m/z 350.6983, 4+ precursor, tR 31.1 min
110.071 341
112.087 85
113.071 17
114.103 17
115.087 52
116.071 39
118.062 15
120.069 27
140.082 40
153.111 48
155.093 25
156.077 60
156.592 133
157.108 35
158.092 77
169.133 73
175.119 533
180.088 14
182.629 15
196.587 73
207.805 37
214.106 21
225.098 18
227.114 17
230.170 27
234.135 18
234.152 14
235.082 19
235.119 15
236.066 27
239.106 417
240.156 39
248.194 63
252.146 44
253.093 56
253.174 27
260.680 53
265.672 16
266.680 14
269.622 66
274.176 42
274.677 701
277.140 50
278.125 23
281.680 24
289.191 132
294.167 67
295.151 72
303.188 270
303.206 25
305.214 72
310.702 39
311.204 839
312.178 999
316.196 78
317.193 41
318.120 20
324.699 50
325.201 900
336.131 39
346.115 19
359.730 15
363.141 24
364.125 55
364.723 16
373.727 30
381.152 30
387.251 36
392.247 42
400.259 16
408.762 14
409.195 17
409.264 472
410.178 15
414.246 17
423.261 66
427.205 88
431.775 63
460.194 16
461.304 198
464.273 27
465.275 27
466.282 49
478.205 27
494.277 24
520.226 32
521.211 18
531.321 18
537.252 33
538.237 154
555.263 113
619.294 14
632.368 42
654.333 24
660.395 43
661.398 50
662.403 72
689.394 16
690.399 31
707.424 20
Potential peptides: {"(tmtpro)-SRTPVQDHR": 0.99}
Calculated monoisotopic mass: 1398.7652 Da | Precursor mass error: -0.8 ppm | Intensity explained: 53% | From protein: Microtubule-associated protein 1B (MAP1B, P46821) | Position in protein: 1631-1639 | Stretches of unproven order: none
Assignments: 175.119 -> y1 | 312.178 -> y2 | 156.592 -> y2 2+ | 427.205 -> y3 | 214.106 -> y3 2+ | 555.263 -> y4 | 654.333 -> y5 | 392.247 -> b1 | 274.677 -> b2 2+ | 325.201 -> b3 2+ | 373.727 -> b4 2+ | 423.261 -> b5 2+ | 157.108 -> y1-H2O | 158.092 -> y1-NH3 | 294.167 -> y2-H2O | 295.151 -> y2-NH3 | 409.195 -> y3-H2O | 410.178 -> y3-NH3 | 537.252 -> y4-H2O | 538.237 -> y4-NH3 | 269.622 -> y4-NH3 2+ | 531.321 -> b2-NH3 | 265.672 -> b2-H2O 2+ | 632.368 -> b3-NH3 | 316.196 -> b3-H2O 2+ | 364.723 -> b4-H2O 2+ | 225.098 -> int DH-CO | 253.093 -> int DH | 381.152 -> int QDH | 110.071 -> H immonium | 112.087 -> R-NH3 immonium | 305.214 -> intact tag

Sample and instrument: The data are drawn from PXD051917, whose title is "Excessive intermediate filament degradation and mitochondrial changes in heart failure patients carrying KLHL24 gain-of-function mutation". This one is from Homo sapiens. Enzyme used for proteolysis: trypsin. Instrument: Orbitrap Exploris 480 (fragmentation by HCD).